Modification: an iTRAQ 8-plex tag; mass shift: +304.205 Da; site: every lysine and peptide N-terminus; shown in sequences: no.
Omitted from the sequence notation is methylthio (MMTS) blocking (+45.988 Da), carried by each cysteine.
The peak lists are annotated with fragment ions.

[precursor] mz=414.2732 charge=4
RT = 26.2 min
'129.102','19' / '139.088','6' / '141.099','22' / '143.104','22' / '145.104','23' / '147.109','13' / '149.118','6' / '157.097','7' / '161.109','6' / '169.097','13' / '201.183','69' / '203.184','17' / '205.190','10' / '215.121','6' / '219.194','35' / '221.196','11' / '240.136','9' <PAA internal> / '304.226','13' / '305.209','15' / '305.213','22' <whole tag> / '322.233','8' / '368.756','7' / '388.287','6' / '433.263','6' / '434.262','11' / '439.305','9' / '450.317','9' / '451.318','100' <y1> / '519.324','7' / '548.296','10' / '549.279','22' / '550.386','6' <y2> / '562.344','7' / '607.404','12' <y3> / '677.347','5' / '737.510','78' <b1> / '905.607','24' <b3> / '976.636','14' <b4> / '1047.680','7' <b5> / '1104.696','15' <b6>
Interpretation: KPAAAGVK
ID confidence: very strong
Modified residues: only the fixed ones
Monoisotopic mass: 1653.0706 Da
Precursor error: -4.1 ppm
Share of listed intensity explained: 41%
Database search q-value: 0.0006
Protein: Histone H1.5 (H1-5, P16401)
Taxon: Homo sapiens
Observed mass: 1653.064 Da
Residues the ladder does not order: P2-A3

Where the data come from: Source organism: Homo sapiens. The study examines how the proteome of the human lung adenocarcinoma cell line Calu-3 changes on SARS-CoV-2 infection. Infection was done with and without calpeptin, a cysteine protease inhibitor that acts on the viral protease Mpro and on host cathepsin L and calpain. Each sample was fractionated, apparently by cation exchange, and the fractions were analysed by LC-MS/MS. The digestion used trypsin. Instrument for these spectra: TripleTOF 5600.